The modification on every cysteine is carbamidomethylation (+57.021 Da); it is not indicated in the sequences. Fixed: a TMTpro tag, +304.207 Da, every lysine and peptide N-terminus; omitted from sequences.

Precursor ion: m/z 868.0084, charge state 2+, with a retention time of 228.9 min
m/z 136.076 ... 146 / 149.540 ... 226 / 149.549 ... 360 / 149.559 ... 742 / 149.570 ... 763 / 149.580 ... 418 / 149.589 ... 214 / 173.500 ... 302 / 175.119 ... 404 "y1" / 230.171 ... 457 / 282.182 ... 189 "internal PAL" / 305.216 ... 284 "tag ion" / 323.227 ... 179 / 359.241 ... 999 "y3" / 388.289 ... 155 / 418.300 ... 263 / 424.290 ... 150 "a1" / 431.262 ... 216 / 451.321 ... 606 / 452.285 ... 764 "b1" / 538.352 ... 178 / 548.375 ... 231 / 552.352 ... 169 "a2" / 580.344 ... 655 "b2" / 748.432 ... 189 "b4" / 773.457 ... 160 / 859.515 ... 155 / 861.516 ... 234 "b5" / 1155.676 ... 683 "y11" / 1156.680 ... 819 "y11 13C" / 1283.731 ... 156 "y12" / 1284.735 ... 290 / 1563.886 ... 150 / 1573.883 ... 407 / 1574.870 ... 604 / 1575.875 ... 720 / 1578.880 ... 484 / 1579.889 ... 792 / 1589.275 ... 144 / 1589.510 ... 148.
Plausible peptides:
* FQPALVTTVDALR - 0.99
Mods: only the fixed ones
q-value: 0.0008

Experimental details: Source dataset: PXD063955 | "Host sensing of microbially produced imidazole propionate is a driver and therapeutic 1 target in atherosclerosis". The origin of the sample is Mus musculus. Peptides were produced with trypsin as the protease. How were the spectra acquired? On Orbitrap Fusion, using HCD.